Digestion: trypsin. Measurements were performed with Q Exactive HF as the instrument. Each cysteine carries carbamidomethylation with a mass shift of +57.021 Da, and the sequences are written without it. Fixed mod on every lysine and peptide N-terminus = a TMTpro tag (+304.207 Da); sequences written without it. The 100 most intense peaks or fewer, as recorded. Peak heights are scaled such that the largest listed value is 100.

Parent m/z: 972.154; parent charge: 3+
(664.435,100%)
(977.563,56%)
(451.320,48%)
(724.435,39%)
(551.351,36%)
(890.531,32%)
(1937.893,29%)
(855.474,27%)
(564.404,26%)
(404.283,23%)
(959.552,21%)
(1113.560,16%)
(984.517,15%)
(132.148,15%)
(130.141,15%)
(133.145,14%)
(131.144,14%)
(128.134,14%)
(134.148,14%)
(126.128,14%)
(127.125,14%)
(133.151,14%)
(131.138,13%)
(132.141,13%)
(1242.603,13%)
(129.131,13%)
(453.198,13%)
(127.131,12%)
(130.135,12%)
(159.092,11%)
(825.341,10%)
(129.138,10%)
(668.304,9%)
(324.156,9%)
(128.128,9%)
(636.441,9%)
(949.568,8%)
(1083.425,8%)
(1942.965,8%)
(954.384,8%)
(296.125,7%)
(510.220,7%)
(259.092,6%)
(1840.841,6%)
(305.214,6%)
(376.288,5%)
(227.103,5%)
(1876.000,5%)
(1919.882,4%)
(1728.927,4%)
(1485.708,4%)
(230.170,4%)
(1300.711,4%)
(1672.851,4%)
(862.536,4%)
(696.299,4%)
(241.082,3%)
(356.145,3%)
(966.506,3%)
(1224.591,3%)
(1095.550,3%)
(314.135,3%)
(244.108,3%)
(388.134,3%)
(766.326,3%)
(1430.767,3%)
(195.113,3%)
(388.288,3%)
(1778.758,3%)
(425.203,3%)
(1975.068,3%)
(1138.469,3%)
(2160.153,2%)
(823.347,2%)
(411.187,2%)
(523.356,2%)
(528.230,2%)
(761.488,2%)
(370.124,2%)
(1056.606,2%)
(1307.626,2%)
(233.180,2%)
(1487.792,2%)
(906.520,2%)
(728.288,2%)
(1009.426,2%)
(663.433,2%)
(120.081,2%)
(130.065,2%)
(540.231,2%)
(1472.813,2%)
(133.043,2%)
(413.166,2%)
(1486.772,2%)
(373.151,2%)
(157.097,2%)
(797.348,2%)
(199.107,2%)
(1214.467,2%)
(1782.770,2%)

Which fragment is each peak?
120.081 (imm F), 126.128 (tag reporter), 127.125 (tag reporter), 127.131 (tag reporter), 128.128 (tag reporter), 128.134 (tag reporter), 129.131 (tag reporter), 129.138 (tag reporter), 130.135 (tag reporter), 130.141 (tag reporter), 131.138 (tag reporter), 131.144 (tag reporter), 132.141 (tag reporter), 132.148 (tag reporter), 133.043 (imm C(cam)), 133.145 (tag reporter), 133.151 (tag reporter), 134.148 (tag reporter), 159.092 (imm W), 195.113 (int PP), 199.107 (int PE-CO), 227.103 (int PE), 241.082 (int EE-H2O), 244.108 (int GW), 259.092 (int EE), 296.125 (int PES-H2O), 305.214 (intact tag), 314.135 (int PES), 324.156 (int PPE), 356.145 (int PEE), 370.124 (int EEE-H2O), 373.151 (int EGW), 376.288 (a1), 388.134 (int EEE), 404.283 (b1), 411.187 (int PESP), 413.166 (int PEEG), 451.320 (y1), 453.198 (int PPEE), 510.220 (int PPEEG), 523.356 (a2), 551.351 (b2), 564.404 (y2), 636.441 (a3), 664.435 (b3), 696.299 (int PPEEGW), 724.435 (y3), 728.288 (int PEEGWE), 761.488 (b4), 855.474 (y4), 862.536 (a5), 890.531 (b5), 949.568 (a6), 959.552 (b6-H2O), 966.506 (y5-H2O), 977.563 (b6), 984.517 (y5), 1056.606 (b7-H2O), 1095.550 (y6-H2O), 1113.560 (y6), 1224.591 (y7-H2O), 1242.603 (y7), 1300.711 (b9), 1485.708 (y9), 1486.772 (b11), 1672.851 (b12), 1840.841 (y12), 1919.882 (y13-H2O), 1937.893 (y13)

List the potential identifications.
  VFLPESPPEEGWEEEMCLK (confidence 99%)